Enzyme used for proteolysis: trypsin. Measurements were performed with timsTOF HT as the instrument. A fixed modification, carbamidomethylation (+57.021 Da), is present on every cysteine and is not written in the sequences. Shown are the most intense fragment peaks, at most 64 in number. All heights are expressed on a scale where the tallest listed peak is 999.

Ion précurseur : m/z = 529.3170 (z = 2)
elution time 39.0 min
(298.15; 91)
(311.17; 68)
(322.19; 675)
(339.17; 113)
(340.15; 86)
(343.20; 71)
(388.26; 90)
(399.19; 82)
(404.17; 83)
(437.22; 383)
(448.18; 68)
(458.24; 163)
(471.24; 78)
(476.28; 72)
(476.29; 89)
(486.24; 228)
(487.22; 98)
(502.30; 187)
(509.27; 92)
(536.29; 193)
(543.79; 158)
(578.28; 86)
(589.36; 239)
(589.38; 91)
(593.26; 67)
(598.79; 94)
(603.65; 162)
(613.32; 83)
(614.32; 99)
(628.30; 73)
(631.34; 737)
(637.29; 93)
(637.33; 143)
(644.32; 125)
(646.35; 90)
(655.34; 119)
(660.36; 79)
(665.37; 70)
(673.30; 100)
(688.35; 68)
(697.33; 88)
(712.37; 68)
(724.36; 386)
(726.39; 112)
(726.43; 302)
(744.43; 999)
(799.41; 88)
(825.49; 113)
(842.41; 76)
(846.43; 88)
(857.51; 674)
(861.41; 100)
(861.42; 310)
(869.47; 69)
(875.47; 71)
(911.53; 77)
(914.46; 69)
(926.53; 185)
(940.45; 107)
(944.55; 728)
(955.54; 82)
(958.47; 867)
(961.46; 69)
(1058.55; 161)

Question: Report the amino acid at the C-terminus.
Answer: Lysine (K)

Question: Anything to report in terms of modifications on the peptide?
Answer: Modifications to report: none.

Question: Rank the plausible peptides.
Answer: LSLIENLQK [confident, 99%]

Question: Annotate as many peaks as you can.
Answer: 388.26: y3+, 502.30: y4+, 631.34: y5+, 744.43: y6+, 857.51: y7+, 944.55: y8+, 911.53: b8+, 613.32: y5-H2O+, 614.32: y5-NH3+, 726.43: y6-H2O+, 926.53: y8-H2O+